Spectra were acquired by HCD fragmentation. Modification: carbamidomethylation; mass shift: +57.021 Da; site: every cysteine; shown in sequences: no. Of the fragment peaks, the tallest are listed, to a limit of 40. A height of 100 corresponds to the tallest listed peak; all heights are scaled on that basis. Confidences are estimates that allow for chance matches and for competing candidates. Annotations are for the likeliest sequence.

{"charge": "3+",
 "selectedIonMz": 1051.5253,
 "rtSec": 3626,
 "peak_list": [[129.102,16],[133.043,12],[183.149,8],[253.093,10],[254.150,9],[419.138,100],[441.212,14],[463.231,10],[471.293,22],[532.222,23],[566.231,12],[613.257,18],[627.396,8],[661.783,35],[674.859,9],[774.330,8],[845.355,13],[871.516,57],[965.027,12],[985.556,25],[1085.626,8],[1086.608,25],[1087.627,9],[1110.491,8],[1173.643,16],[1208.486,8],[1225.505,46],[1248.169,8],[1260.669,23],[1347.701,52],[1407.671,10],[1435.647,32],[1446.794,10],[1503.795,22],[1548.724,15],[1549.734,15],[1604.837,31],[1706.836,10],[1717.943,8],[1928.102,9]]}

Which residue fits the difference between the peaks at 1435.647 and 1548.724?
The gap amounts to 113.077; the matching residue is leucine or isoleucine (L/I) at residue mass 113.084.

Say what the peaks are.
419.14 b3 | 871.52 y7 | 1347.70 y12 | 1225.51 b10 | 661.78 b11++ | 1435.65 b12 | 1604.84 y15 | 1086.61 y9 | 985.56 y8 | 532.22 b4 | 1260.67 y11 | 471.29 y4 | 1503.80 y14 | 613.26 b10++ | 1173.64 y10 | 1549.73 b13 13C | 1548.72 b13 | 845.36 b7 | 133.04 C(cam) immonium | 253.09 internal-HD | 463.23 internal-HDPL | 1208.49 b10-NH3 | 774.33 b6 | 627.40 y5

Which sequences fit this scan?
(-17.03)-QFCLQNAQHDPLLTGVSSSTNPFRPQKV (0.99)

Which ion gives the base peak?
Peak m/z 419.138 -> b3: the first 3 residues (QFC), charge 1+.

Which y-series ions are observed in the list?
y4, y5, y7, y8, y9, y10, y11, y12, y14 and y15.

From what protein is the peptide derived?
Guanine nucleotide-binding protein G(I)/G(S)/G(O) subunit gamma-5B (GNG5B, A0A804HLA8), residues 37 to 64; it is shared, with other genes numbering 1.